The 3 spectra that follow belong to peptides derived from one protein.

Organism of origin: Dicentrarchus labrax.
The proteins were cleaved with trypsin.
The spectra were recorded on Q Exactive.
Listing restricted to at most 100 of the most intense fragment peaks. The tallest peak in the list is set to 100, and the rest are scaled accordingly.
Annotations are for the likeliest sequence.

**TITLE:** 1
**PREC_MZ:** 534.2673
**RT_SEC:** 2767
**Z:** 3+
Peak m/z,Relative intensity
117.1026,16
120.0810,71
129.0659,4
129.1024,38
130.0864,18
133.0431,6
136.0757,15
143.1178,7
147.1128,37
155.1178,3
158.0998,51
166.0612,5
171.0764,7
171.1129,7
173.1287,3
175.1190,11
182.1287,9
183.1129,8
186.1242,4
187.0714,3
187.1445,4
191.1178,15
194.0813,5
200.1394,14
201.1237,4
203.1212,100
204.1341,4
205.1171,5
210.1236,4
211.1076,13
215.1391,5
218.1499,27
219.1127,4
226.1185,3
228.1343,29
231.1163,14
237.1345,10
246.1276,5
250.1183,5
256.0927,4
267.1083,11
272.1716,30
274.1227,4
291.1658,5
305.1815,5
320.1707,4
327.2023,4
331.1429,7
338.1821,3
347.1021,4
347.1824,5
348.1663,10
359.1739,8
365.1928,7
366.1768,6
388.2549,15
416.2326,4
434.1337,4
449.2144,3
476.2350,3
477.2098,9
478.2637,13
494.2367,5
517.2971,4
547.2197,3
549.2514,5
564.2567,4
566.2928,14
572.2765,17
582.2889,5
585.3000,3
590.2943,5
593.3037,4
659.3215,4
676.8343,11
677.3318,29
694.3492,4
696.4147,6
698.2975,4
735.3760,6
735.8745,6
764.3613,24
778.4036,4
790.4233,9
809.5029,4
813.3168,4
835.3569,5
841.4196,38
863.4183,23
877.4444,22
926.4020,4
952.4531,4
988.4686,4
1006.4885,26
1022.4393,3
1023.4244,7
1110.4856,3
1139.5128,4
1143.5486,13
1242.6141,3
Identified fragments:
y(1)-H2O	129.10
y(1)-NH3	130.09
imm. C(cam)	133.04
y(1)	147.11
y(2)-H2O	200.14
y(2)-NH3	201.12
a(2)	203.12
y(2)	218.15
b(2)	231.12
int. VQV	327.20
int. C[Carbamidomethyl]EG	347.10
int. VHE-H2O	348.17
b(3)	359.17
int. QVH	365.19
int. VHE	366.18
y(4)	388.25
int. SC[Carbamidomethyl]EG	434.13
int. QVHE	494.24
y(5)	517.30
y(10)++	572.28
y(6)-H2O	659.32
y(12)-H2O++	676.83
y(6)	677.33
y(13)++	735.38
y(13)++ iso1	735.87
y(7)	764.36
y(8)	877.44
y(9)-H2O	988.47
y(9)	1006.49
y(10)	1143.55
y(11)	1242.61
Putative peptide: MVQVHELSC[Carbamidomethyl]EGIAK - 99%

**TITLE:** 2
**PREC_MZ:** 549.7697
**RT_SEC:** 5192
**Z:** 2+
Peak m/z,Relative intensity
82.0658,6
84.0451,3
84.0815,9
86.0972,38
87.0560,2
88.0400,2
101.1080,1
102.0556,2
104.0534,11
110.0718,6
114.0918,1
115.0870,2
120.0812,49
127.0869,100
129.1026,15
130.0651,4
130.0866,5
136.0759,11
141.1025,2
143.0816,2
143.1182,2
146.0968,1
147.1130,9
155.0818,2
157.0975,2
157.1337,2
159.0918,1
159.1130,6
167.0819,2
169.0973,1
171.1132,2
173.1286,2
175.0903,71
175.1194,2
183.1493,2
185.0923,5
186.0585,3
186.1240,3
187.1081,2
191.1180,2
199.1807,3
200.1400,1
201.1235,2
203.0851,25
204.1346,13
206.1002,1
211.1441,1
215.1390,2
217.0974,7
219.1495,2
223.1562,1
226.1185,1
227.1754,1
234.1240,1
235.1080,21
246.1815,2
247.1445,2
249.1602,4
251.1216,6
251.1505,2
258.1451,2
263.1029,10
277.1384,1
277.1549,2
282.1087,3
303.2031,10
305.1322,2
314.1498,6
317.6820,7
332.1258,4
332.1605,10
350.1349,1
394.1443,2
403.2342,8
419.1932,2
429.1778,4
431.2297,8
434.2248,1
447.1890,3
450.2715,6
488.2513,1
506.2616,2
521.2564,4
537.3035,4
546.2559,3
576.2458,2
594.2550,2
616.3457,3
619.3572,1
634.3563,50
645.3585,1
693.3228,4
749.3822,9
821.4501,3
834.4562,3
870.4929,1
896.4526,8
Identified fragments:
imm. E-H2O	84.05
imm. K-NH3	84.08
imm. K	101.11
imm. E	102.06
imm. M	104.05
imm. F	120.08
y(1)-H2O	129.10
y(1)-NH3	130.09
y(1)	147.11
a(2)	175.09
b(2)	203.09
y(2)	246.18
int. SVME	447.19
y(4)-H2O	488.25
y(4)	506.26
y(7)	749.38
y(8)	896.45
Putative peptide: MAFGSVMEVK - 98%

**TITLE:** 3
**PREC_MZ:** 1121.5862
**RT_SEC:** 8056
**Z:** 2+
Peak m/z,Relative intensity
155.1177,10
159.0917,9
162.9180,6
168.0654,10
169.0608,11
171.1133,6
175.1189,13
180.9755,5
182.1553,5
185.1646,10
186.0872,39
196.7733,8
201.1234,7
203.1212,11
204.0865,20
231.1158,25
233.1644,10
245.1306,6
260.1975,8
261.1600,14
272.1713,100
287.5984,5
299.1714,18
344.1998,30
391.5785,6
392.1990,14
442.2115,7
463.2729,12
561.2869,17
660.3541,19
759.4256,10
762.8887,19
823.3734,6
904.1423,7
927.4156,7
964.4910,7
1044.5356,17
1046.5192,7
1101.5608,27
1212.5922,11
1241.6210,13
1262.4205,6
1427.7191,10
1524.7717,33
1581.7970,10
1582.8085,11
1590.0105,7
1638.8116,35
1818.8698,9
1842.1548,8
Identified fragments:
int. IG	171.11
int. QG	186.09
a(2)	203.12
b(2)	231.12
int. LF-CO	233.16
int. ML	245.13
y(2)	260.20
int. LF	261.16
b(3)	344.20
int. MLF	392.20
y(5)	561.29
y(6)	660.35
y(7)	759.43
y(15)++	762.89
y(10)	1044.54
y(11)	1101.56
y(12)-NH3	1212.59
y(14)	1427.72
y(15)	1524.77
y(16)	1581.80
b(16)	1582.81
y(17)	1638.81
Putative peptide: VMLFIGGPPTQGPGMVVGDELK - 99%

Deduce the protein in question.
Protein transport protein SEC23 (sec23b, A0A8C4IAY9).

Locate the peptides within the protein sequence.
MVQVHELSCEGIAK (172-185), VMLFIGGPPTQGPGMVVGDELK (287-308), MAFGSVMEVK (401-410).

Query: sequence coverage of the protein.
Out of 772 residues, 46; that is 6%.